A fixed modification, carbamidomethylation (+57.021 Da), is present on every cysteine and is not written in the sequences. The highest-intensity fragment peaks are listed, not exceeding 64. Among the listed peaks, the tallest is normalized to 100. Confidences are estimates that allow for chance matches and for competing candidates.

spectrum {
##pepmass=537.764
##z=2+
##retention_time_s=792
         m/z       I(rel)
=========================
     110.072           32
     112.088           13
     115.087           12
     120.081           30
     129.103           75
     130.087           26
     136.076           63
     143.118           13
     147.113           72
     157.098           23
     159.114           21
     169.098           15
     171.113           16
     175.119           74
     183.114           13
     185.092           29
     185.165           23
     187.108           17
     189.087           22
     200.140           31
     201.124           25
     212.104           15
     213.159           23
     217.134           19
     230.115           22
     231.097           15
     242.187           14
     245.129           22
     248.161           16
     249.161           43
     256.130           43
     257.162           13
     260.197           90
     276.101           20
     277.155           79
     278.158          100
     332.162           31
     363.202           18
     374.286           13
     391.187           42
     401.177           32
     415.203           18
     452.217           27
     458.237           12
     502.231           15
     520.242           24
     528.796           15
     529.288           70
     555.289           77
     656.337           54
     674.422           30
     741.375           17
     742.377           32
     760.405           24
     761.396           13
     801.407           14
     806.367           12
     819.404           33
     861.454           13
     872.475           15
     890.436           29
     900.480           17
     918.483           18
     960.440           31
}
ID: SPAYTPPEGR, probability 99%
Modified residues: none
Calculated mass: 1073.5142 Da
Explained intensity: 27%
Bond coverage: 6 of 9
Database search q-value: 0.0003
Protein: NAD(P)H dehydrogenase [quinone] 1 (nqo1, A0A2R8PW65)
Protein positions: 206-215
Protein's organism: Danio rerio
Observed mass: 1073.513 Da
Termini: one end was not made by the enzyme
Fragment annotation:
* 175.12 = y1 +R
* 458.24 = y4 +PEG
* 555.29 = y5 +P
* 656.34 = y6 +T
* 819.40 = y7 +Y
* 890.44 = y8 +A
* 185.09 = b2 +SP
* 256.13 = b3 +A
* 520.24 = b5 +YT
* 502.23 = b5-H2O
* 157.10 = a2
* 332.16 = int(PAY)
* 112.09 = imm. R-NH3
* 136.08 = imm. Y

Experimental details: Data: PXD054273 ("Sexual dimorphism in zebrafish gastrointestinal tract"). Sample from Danio rerio. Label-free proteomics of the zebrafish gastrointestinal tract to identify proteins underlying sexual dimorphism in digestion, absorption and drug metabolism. Protein cleavage by trypsin. The peptide ions were fragmented by HCD; the mass spectrometer was Q Exactive HF.